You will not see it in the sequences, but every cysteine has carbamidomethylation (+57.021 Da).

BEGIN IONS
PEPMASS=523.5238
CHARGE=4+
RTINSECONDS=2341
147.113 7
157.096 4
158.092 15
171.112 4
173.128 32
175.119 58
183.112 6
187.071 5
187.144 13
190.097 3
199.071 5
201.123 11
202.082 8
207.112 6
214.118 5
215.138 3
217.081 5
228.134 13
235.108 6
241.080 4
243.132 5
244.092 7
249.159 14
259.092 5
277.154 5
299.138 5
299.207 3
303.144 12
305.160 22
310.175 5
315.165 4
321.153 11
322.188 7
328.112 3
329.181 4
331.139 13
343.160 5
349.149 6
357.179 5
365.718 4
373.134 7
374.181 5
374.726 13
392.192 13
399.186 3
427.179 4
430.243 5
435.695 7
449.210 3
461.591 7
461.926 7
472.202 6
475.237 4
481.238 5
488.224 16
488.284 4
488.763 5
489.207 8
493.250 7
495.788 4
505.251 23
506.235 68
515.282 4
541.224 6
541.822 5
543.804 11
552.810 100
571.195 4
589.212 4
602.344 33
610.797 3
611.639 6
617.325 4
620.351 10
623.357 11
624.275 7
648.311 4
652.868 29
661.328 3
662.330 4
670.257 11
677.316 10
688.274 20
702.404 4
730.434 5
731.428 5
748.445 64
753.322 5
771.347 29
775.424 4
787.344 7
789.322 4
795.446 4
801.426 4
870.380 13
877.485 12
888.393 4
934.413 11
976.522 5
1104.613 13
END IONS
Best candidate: VGGEESEVTVGGLEPGRKYK
Conf.: 0.99
Competing matches: none in contention
Molecular formula: C90H147N25O32 | Error: +0.8 ppm | Explained intensity: 38% | Backbone bonds with an ion: 13 of 19 | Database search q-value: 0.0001 | From protein: Tenascin-X (TNXB, P22105) | Species: Homo sapiens
Assigned peaks: 147.113 -> y1, 157.096 -> b2, 214.118 -> b3, 228.134 -> int GGL, 244.092 -> int GGE, 310.175 -> y2, 315.165 -> a4, 343.160 -> b4, 357.179 -> int GGLE, 373.134 -> int GGEE, 374.726 -> y6^2, 430.243 -> y7-H2O^2, 472.202 -> b5, 495.788 -> y8^2, 541.224 -> b6-H2O, 543.804 -> y10-H2O^2, 552.810 -> y10^2, 602.344 -> y11^2, 652.868 -> y12^2, 688.274 -> b7, 702.404 -> y13^2, 748.445 -> y6, 787.344 -> b8, 870.380 -> b9-H2O, 877.485 -> y7, 888.393 -> b9, 1104.613 -> y10

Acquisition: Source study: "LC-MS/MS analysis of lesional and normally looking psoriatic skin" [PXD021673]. Sampled organism(s): Homo sapiens. Punch biopsies homogenised in liquid nitrogen, SDC lysis with TCEP/chloroacetamide, trypsin digestion, SDB-RPS StageTip cleanup; nano-LC on C18 column (55 min gradient), Q Exactive Plus DDA with HCD, label-free MaxQuant quantification. enzyme=trypsin. Fragmentation by HCD.